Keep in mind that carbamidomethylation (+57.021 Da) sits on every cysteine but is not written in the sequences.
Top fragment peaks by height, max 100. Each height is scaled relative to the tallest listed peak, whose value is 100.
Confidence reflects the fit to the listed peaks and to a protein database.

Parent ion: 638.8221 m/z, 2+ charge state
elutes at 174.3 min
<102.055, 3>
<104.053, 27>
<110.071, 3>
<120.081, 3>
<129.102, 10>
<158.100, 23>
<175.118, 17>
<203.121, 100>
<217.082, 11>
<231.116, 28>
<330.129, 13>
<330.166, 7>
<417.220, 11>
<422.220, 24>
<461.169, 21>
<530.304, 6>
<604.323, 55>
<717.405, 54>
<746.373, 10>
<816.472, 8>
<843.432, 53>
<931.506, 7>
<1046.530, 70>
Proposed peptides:
  MVDDVLGQMIR | high
PTMs: none
Calculated monoisotopic mass: 1275.6315 Da
Error: -1.5 ppm
Explained intensity: 71%
Bond coverage: 6 of 10
From protein: Exported protein (PP_5382, Q88C01)
Organism: Pseudomonas putida
Observed mass: 1275.630 Da
Identified fragments: imm M at 104.053 | y1 at 175.118 | a2 at 203.121 | b2 at 231.116 | VDD internal at 330.129 | b4 at 461.169 | y5 at 604.323 | y6 at 717.405 | y7 at 816.472 | y8 at 931.506 | y9 at 1046.530

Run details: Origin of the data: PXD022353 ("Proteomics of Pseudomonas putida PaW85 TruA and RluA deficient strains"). Organism: Pseudomonas putida KT2440. Sample details: strain: PaW85 (KT2440 isogenic); material: whole cells; genotype: wild type; medium: M9 glucose + casamino acids; time: mid-log phase. Proteins were cut into peptides with trypsin. The mass spectrometer was LTQ Orbitrap XL.